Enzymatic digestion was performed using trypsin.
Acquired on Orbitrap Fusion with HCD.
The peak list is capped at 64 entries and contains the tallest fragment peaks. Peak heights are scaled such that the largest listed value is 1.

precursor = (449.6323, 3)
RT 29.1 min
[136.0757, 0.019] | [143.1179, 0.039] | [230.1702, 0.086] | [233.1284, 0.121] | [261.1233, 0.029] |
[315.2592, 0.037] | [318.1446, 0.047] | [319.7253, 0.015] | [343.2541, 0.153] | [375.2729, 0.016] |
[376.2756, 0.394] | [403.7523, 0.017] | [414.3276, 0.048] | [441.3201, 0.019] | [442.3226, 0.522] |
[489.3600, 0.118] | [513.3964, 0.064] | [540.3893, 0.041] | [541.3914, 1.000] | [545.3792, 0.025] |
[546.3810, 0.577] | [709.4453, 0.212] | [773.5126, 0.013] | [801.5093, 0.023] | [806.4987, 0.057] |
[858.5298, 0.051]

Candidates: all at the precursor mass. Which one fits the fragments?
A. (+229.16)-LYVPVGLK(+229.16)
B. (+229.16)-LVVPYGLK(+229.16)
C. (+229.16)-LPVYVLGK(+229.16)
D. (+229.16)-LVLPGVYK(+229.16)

B
The matched b and y ions number 6 for A, 11 for B, 4 for C and 3 for D.

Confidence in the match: very strong
Explained peaks:
136.0757	imm(Y)
230.1702	whole tag
233.1284	int. PY-CO
261.1233	int. PY
315.2592	a1
318.1446	int. PYG
343.2541	b1
376.2756	y1
403.7523	y5^2
414.3276	a2
442.3226	b2
489.3600	y2
513.3964	a3
541.3914	b3
546.3810	y3
709.4453	y4
773.5126	a5
801.5093	b5
806.4987	y5
858.5298	b6